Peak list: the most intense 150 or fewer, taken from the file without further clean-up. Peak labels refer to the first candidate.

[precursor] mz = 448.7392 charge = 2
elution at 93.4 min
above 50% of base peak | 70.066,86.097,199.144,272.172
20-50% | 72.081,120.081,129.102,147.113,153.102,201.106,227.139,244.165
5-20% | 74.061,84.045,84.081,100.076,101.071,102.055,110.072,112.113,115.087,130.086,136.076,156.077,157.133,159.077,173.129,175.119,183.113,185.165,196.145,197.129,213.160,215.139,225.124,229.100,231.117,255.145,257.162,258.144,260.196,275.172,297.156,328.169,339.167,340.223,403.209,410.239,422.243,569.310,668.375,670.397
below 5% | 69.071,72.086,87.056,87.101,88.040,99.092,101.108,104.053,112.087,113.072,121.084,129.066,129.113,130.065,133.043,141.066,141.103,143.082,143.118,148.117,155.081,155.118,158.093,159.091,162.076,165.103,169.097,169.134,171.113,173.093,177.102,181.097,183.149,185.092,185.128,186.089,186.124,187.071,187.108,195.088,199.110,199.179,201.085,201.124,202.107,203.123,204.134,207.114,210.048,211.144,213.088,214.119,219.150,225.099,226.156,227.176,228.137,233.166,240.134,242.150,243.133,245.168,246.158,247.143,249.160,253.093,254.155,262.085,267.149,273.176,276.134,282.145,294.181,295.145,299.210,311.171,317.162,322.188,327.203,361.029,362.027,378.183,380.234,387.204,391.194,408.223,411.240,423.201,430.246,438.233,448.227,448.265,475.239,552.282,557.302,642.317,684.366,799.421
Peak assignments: 70.066 immonium P, 72.081 immonium V, 84.045 immonium Q-NH3, 84.081 immonium K-NH3, 101.071 immonium Q, 101.108 immonium K, 104.053 immonium M, 120.081 immonium F, 121.084 immonium F 13C, 129.102 y1-H2O, 130.086 y1-NH3, 147.113 y1, 148.117 y1 13C, 201.106 a2, 202.107 a2 13C, 229.100 b2, 257.162 y2-H2O, 258.144 y2-NH3, 275.172 y2, 328.169 b3, 378.183 int(MVF), 422.243 y3, 423.201 int(FFQ), 475.239 b4, 552.282 y4-NH3, 569.310 y4, 668.375 y5, 799.421 y6
Likeliest peptide: PMVFFQK
Conf.: 0.90
Also possible: nothing close
Modified residues: none
Molecular formula: C44H65N9O9S
Error: +1.4 ppm
Explained intensity: 31%
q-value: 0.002
Source protein: Probable manganese-transporting ATPase catp-8 (catp-8, P90747)
Protein positions: 148-154
Organism: Caenorhabditis elegans
Order not fixed by the main ion series: none

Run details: Species listed for the study: Caenorhabditis elegans and Homo sapiens. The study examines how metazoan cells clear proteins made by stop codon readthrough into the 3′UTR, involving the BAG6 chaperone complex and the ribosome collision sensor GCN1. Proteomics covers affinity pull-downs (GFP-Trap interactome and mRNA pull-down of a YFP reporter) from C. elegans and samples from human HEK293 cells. The peptides result from digestion with trypsin. Instrument: Q Exactive HF; fragmentation: HCD.